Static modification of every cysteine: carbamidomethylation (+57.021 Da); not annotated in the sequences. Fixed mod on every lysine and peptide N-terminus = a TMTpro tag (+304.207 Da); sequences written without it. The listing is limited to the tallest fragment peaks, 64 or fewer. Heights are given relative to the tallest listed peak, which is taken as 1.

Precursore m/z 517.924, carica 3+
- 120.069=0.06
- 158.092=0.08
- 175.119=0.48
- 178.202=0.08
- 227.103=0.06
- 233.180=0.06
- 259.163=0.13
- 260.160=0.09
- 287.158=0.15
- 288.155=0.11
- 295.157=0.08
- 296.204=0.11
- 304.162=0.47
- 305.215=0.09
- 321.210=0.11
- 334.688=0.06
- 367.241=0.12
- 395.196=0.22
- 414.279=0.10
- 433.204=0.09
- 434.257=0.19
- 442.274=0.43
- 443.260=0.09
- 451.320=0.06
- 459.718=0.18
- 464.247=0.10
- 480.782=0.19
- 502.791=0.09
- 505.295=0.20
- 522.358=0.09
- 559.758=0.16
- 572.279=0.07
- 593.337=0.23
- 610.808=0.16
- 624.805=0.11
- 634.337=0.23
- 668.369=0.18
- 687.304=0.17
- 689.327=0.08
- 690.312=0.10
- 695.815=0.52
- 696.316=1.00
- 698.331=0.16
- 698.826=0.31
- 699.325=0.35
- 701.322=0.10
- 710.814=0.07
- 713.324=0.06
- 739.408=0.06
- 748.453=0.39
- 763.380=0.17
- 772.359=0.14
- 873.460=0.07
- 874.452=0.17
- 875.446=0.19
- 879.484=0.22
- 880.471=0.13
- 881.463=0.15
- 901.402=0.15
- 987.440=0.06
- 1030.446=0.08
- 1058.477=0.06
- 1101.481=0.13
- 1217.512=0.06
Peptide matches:
- EAEEAEREER: confident, 99%
Modified residues: only the fixed ones | Molecular formula: C56[13C]7H103N17[15N]2O26 | Protein match: DDRGK domain-containing protein 1 (Ddrgk1, Q80WW9) | Location: 137-146 | Taxon: Mus musculus | Order not shown by the fragments: A5-E6
Explained peaks:
- 120.069=0.06 "?"
- 158.092=0.08 "y1-NH3"
- 175.119=0.48 "y1"
- 178.202=0.08 "?"
- 227.103=0.06 "?"
- 233.180=0.06 "?"
- 259.163=0.13 "?"
- 260.160=0.09 "?"
- 287.158=0.15 "?"
- 288.155=0.11 "?"
- 295.157=0.08 "y4(2+)"
- 296.204=0.11 "?"
- 304.162=0.47 "y2"
- 305.215=0.09 "intact tag"
- 321.210=0.11 "?"
- 334.688=0.06 "?"
- 367.241=0.12 "?"
- 395.196=0.22 "y6(2+)"
- 414.279=0.10 "?"
- 433.204=0.09 "y3"
- 434.257=0.19 "b1"
- 442.274=0.43 "?"
- 443.260=0.09 "?"
- 451.320=0.06 "?"
- 459.718=0.18 "y7(2+)"
- 464.247=0.10 "?"
- 480.782=0.19 "?"
- 502.791=0.09 "?"
- 505.295=0.20 "b2"
- 522.358=0.09 "?"
- 559.758=0.16 "y9(2+)"
- 572.279=0.07 "y4-NH3"
- 593.337=0.23 "?"
- 610.808=0.16 "?"
- 624.805=0.11 "b8(2+)"
- 634.337=0.23 "b3"
- 668.369=0.18 "?"
- 687.304=0.17 "?"
- 689.327=0.08 "b9(2+)"
- 690.312=0.10 "?"
- 695.815=0.52 "?"
- 696.316=1.00 "?"
- 698.331=0.16 "?"
- 698.826=0.31 "?"
- 699.325=0.35 "?"
- 701.322=0.10 "y5-NH3"
- 710.814=0.07 "?"
- 713.324=0.06 "?"
- 739.408=0.06 "?"
- 748.453=0.39 "?"
- 763.380=0.17 "b4"
- 772.359=0.14 "y6-NH3"
- 873.460=0.07 "?"
- 874.452=0.17 "?"
- 875.446=0.19 "?"
- 879.484=0.22 "?"
- 880.471=0.13 "?"
- 881.463=0.15 "?"
- 901.402=0.15 "y7-NH3"
- 987.440=0.06 "?"
- 1030.446=0.08 "y8-NH3"
- 1058.477=0.06 "?"
- 1101.481=0.13 "y9-NH3"
- 1217.512=0.06 "?"

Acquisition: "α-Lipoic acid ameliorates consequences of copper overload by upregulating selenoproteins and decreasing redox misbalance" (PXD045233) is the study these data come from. The sample derives from Mus musculus. The sample: strain: 3T3-L1; material: preadipocytes; method: TMTpro labelling, no fractionation. Protein cleavage by trypsin. Fragmented using HCD.